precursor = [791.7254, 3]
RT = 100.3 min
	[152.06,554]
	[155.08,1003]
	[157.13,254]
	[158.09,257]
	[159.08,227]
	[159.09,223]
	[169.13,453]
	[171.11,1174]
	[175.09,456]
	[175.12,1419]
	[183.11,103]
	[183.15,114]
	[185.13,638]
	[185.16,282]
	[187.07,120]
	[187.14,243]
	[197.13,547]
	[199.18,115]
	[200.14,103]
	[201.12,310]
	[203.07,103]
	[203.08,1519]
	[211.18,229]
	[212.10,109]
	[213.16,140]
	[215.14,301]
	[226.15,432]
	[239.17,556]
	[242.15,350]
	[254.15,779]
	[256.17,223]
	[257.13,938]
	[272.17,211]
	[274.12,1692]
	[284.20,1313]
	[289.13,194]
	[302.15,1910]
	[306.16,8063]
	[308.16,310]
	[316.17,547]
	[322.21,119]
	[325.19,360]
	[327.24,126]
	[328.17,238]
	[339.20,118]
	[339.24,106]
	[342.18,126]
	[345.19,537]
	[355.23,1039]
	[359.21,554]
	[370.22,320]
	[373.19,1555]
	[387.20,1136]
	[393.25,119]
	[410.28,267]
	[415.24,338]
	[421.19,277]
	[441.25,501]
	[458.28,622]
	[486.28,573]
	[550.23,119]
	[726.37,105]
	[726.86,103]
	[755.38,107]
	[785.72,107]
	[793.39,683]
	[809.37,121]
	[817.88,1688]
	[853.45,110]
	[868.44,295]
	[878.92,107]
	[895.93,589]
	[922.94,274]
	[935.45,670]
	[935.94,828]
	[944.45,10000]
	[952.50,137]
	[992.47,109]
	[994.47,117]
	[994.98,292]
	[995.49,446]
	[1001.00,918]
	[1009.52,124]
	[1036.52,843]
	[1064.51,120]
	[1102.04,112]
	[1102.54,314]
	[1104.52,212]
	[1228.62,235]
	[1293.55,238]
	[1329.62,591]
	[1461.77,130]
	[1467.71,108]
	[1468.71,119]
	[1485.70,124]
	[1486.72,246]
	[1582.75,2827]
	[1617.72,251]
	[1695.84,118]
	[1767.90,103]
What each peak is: 175.12 = y1 +R, 306.16 = y2 +M, 421.19 = y3 +D, 550.23 = y4 +E, 817.88 = y13²⁺, 895.93 = y15²⁺ +GV, 944.45 = y16²⁺ +P, 1001.00 = y17²⁺ +L, 1036.52 = y18²⁺ +A, 1102.04 = y19²⁺ +M, 171.11 = b2 +VA, 302.15 = b3 +M, 373.19 = b4 +A, 486.28 = b5 +L, 158.09 = y1-NH3, 289.13 = y2-NH3, 1293.55 = y10-NH3, 1617.72 = y13-NH3, 809.37 = y13-NH3²⁺, 935.45 = y16-H2O²⁺, 935.94 = y16-NH3²⁺, 345.19 = a4, 458.28 = a5, 785.72 = precursor-H2O³⁺, 155.08 = int PG, 157.13 = int AL-CO, 169.13 = int VP-CO, 175.09 = int AM-CO, 185.13 = int AL, 197.13 = int VP, 203.08 = int AM, 254.15 = int PGV, 274.12 = int AMA, 316.17 = int MAL, 325.19 = int PVQ, 339.20 = int ALPG, 387.20 = int AMAL, 159.09 = immonium W
Candidate: VAMALPGVPVQTTWSREEDMR - 99%
Molecular formula: C102H165N29O32S2
Protein: Isoquinoline 1-oxidoreductase, beta subunit, putative (SPO2827, Q5LPM1)
Protein positions: 436-456
Residues the ladder does not order: V1-A2, G7-V8, P9-E17

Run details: The study's record names Alteromonas macleodii and Ruegeria pomeroyi DSS-3. Experimental condition: strain: DSS-3; material: cells; medium: glucose + acetate. Proteolysis was carried out with trypsin. Measurements were performed with Orbitrap Fusion as the instrument.